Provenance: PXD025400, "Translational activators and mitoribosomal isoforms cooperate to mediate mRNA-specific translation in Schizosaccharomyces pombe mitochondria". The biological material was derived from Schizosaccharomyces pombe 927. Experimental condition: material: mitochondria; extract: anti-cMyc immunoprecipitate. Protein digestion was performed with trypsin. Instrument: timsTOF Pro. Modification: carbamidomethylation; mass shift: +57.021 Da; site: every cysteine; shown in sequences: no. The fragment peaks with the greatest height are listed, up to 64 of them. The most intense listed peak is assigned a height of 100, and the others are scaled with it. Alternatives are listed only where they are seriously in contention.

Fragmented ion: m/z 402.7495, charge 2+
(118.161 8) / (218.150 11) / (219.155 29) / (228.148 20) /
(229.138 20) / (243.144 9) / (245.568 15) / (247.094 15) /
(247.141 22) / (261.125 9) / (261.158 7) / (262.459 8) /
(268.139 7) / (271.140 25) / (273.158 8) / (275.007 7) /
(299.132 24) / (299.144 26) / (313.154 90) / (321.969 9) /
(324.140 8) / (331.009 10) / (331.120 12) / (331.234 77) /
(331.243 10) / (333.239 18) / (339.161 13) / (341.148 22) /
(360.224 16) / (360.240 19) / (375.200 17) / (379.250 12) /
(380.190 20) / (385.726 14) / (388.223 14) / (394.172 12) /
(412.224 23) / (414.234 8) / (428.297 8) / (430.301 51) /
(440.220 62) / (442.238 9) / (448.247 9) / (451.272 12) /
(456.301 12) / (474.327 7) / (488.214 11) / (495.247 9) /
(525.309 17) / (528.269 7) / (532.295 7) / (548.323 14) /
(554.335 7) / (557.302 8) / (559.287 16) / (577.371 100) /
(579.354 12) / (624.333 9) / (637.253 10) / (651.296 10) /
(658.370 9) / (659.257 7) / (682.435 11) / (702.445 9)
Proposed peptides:
1. NLFVLAK 90%
Mods: none; Formula: C39H65N9O9; Error: -7.5 ppm; Matched intensity: 23%; Cleavages seen: 4 of 6; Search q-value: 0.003; Protein: ATP-dependent permease MDL1, mitochondrial (mdl1, Q9Y7M7); Protein positions: 373-379
Marked peaks:
| m/z | ion |
|---|---|
| 577.371 | y5 |
| 331.234 | y3 |
| 430.301 | y4 |
| 375.200 | b3 |
| 218.150 | y2 |